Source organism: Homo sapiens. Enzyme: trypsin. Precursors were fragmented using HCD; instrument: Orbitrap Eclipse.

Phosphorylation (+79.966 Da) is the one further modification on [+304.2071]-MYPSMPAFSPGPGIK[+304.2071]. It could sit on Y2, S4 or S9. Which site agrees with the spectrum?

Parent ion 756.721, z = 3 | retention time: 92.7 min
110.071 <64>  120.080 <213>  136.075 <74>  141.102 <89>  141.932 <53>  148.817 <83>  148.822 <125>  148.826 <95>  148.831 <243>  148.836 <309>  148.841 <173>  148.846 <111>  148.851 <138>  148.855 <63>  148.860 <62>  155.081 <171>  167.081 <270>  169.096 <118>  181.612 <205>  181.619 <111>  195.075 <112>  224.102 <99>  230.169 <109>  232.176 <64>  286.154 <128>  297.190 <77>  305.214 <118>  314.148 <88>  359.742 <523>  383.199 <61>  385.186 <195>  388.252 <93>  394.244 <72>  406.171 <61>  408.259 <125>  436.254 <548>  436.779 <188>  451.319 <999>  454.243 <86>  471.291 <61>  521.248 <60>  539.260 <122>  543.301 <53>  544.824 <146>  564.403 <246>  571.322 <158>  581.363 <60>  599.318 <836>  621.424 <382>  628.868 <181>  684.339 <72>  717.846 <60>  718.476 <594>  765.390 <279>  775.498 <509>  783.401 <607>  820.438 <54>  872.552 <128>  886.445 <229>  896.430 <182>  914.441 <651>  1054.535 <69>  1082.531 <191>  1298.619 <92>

Placement on S9 fits b4 at 783.401, b5 at 914.441 and b7 at 1082.531; placement on S4 does not. The evidence from b2 at 599.318, b4 at 783.401 and b5 at 914.441 fits S9 and not Y2. The modified site is S9, giving [+304.2071]-MYPSMPAFS[+79.9663]PGPGIK[+304.2071].

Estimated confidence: 0.99
Fragment annotation: {"y1 +K[+304.2071]": 451.319, "y2 +I": 564.403, "y3 +G": 621.424, "y4 +P": 718.476, "y4 2+": 359.742, "y5 +G": 775.498, "y5 2+": 388.252, "y6 +P": 872.552, "y6 2+": 436.779, "b1 +[+304.2071]-M": 436.254, "b2 +Y": 599.318, "b4 +PS": 783.401, "b5 +M": 914.441, "b7 +PA": 1082.531, "y7-H3PO4 2+": 471.291, "y8-H3PO4 2+": 544.824, "y10-H3PO4 2+": 628.868, "b4-H2O": 765.390, "b5-H2O": 896.430, "b9-H3PO4": 1298.619, "a1": 408.259, "a2": 571.322, "a5": 886.445, "a7": 1054.535, "int. PA-CO": 141.102, "int. PG": 155.081, "int. PA": 169.096, "immonium F": 120.080, "immonium Y": 136.075, "cleaved tag": 305.214}